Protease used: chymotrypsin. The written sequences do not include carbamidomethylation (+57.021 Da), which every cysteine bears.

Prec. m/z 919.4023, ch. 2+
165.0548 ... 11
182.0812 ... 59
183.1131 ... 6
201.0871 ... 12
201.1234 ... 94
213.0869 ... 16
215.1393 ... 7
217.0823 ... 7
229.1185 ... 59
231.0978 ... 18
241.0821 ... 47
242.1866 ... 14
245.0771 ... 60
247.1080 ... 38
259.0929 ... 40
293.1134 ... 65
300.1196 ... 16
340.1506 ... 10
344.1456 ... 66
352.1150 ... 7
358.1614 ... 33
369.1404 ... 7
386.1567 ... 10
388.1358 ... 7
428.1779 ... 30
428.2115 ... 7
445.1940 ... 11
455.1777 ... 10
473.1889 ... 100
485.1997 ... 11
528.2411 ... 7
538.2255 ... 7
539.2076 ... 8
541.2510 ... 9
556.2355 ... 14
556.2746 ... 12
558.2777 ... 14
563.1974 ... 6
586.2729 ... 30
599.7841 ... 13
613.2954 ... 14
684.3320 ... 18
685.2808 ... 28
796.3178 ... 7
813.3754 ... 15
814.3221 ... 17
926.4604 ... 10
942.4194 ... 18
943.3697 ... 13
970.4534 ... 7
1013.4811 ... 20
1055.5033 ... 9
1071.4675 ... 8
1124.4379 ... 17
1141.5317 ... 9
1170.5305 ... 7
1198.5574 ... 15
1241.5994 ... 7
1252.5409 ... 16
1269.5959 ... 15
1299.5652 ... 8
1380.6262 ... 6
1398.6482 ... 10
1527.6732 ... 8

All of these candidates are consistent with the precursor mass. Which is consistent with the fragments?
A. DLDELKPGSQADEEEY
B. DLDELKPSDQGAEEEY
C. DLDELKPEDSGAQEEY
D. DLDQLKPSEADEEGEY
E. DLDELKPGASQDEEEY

DLDELKPSDQGAEEEY (B).

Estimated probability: 99%
Fragment matches: b4+ (473.1889), a2+ (201.1234), b3+ (344.1456), y2-H2O+ (293.1134), internal-DE (245.0771), b2+ (229.1185), y1+ (182.0812), internal-EE-H2O (241.0821), internal-EE (259.0929), internal-LDE (358.1614), internal-PSDQ (428.1779), b5+ (586.2729), b9+ (1013.4811), internal-EE-CO (231.0978), y10+ (1124.4379), internal-PSD (300.1196), y11+ (1252.5409), b11+ (1198.5574), b12+ (1269.5959), internal-PSDQGA (556.2355), a5+ (558.2777), internal-LK (242.1866), b11++ (599.7841), internal-AE (201.0871), internal-PSDQG (485.1997), a4+ (445.1940), b13+ (1398.6482), internal-LDE-H2O (340.1506), b4-H2O+ (455.1777), b10+ (1141.5317), b14+ (1527.6732), internal-EEE (388.1358), internal-DE-CO (217.0823), a12+ (1241.5994), internal-KPSD (428.2115), b13-H2O+ (1380.6262)